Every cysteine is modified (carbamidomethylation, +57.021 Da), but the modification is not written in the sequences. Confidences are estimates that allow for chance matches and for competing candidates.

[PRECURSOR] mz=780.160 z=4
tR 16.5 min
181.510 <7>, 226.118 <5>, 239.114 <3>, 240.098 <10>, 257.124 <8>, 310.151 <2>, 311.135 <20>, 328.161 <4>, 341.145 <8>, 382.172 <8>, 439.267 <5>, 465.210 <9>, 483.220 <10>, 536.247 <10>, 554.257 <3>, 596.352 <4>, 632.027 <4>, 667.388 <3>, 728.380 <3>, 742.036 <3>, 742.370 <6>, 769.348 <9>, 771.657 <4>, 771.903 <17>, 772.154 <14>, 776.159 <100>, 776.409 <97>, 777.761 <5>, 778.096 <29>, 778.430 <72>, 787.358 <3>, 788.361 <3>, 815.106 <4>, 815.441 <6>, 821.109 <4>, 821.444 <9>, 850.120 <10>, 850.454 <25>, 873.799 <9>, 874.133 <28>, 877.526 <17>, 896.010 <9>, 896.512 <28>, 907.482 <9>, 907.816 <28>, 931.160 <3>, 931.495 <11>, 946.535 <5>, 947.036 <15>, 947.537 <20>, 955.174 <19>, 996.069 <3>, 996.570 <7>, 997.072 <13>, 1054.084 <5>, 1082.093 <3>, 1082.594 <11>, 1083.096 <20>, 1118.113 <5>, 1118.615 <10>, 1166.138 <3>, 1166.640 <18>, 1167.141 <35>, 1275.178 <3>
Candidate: QQAATASEPAGDVTPQRPGHLQPLAGPGPLR (strong, 90%)
Modifications: none; Chemical formula: C134H217N43O43; Calculated monoisotopic mass: 3116.6115 Da; Share of listed intensity explained: 16%; Source protein: Kinesin motor domain-containing protein (CHLRE_10g424300v5, A0A2K3D9E0); Protein positions: 486-516; Organism: Chlamydomonas reinhardtii; Order not shown by the fragments: A4-E8, P9-A10, G11-D12, P15-Q22, P23-L24, G26-R31
Explained peaks:
y6: 596.35
y7: 667.39
y9: 877.53
y9 2+: 439.27
y17 2+: 896.01
y18 2+: 946.54
y19 2+: 996.07
y21 2+: 1082.09
y23 2+: 1166.14
y23 3+: 777.76
b2: 257.12
b3: 328.16
b8: 787.36
b2-H2O: 239.11
b2-NH3: 240.10
b3-H2O: 310.15
b3-NH3: 311.14
b4-NH3: 382.17
b5-NH3: 483.22
b6-NH3: 554.26
b8-H2O: 769.35
b8 iso1: 788.36

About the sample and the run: The specimen is from Chlamydomonas reinhardtii. Sample details: strain: CC-4422 (dhc1b-3, mt+); genotype: dhc1b-3 temperature-sensitive dynein-2 heavy chain mutant; material: cilia; treatment: 34 °C for 10 hours, in situ DSSO cross-linking; medium: Tris-acetate-phosphate (TAP); extract: DSSO cross-linked peptides, size exclusion chromatography fraction; fraction: SEC A4. Proteins were proteolysed with trypsin. Instrument for these spectra: Orbitrap Eclipse.